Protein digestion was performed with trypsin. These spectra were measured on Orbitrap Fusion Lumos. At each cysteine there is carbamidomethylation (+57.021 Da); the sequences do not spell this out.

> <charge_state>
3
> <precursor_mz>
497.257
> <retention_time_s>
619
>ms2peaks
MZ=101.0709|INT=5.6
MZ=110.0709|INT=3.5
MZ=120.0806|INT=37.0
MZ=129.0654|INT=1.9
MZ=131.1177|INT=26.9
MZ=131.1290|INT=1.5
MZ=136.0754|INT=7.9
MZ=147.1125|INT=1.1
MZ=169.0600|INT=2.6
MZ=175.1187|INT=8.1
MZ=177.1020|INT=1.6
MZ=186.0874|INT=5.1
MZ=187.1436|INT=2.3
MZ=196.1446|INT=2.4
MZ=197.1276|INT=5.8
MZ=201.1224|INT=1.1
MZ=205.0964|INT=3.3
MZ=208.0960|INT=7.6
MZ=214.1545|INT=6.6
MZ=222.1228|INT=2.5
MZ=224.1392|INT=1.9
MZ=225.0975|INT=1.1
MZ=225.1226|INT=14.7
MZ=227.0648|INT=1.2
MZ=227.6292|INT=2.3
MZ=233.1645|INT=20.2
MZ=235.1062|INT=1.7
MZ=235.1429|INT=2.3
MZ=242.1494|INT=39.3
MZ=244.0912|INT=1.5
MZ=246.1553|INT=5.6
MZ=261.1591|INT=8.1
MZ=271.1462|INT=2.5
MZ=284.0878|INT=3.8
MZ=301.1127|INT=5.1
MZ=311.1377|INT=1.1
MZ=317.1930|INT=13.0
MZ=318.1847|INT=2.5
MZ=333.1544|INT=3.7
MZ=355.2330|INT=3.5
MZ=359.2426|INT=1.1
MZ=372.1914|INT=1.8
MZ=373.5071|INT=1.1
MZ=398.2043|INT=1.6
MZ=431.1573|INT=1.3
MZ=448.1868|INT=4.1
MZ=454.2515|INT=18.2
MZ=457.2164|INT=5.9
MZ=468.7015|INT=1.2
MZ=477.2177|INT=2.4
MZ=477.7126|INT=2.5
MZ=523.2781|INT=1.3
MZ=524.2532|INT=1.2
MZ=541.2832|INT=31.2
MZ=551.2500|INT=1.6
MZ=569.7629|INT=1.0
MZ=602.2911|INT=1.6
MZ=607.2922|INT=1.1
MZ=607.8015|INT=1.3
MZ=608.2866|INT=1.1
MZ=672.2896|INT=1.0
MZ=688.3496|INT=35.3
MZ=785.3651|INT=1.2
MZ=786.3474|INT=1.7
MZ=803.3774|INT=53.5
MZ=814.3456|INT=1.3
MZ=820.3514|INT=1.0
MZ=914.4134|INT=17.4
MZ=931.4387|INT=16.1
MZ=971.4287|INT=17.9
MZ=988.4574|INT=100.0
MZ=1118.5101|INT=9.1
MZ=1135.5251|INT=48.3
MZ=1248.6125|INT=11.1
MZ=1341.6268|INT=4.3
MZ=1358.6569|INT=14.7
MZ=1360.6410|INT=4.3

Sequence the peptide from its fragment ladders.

A neutral mass of 1488.749 Da follows from the precursor at m/z 497.257 with charge 3+.

The y series is read from the C-terminus and starts from water plus a proton (19.018):
y1 175.1187: +156.1009 = R
y2 246.1553: +71.0366 = A
y3 317.1930: +71.0377 = A
y4 454.2515: +137.0585 = H
y5 541.2832: +87.0317 = S
y6 688.3496: +147.0664 = F
y7 803.3774: +115.0278 = D
y8 931.4387: +128.0613 = Q
y9 988.4574: +57.0187 = G
y10 1135.5251: +147.0677 = F
y11 1248.6125: +113.0874 = L/I
Subtracting the last y ion from MH+: 241.14 = a gap consistent with L/I + Q

Beginning at a proton (1.007), read the b ions from the N-terminus:
b2 242.1494: +241.1421 = a gap consistent with L/I + Q
b3 355.2330: +113.0836 = L/I

Putting the steps together: [241.1421]LFGQDFSHAAR. This is not a full sequence. L stands for leucine or isoleucine, which have the same mass.

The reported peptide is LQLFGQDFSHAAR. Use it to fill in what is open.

241.1421 Da is LQ, whose residues add up to 241.143.
Whole peptide: calculated 1488.747 Da, measured 1488.749.

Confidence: 99%
What each peak is: 101.07 is immonium Q, 110.07 is immonium H, 120.08 is immonium F, 175.12 is y(1), 177.10 is FG-CO internal, 186.09 is GQ internal, 205.10 is FG internal, 214.15 is a(2), 224.14 is b(2)-H2O, 225.10 is SH internal, 225.12 is b(2)-NH3, 227.63 is y(4)++, 233.16 is LF-CO internal, 235.11 is FS internal, 242.15 is b(2), 244.09 is QD internal, 246.16 is y(2), 261.16 is LF internal, 271.15 is y(5)++, 301.11 is GQD internal, 317.19 is y(3), 333.15 is FGQ internal, 355.23 is b(3), 454.25 is y(4), 457.22 is y(8)-H2O++, 523.28 is y(5)-H2O, 524.25 is y(5)-NH3, 541.28 is y(5), 688.35 is y(6), 785.37 is y(7)-H2O, 786.35 is y(7)-NH3, 803.38 is y(7), 914.41 is y(8)-NH3, 931.44 is y(8), 971.43 is y(9)-NH3, 988.46 is y(9), 1135.53 is y(10), 1248.61 is y(11), 1358.66 is y(12)-H2O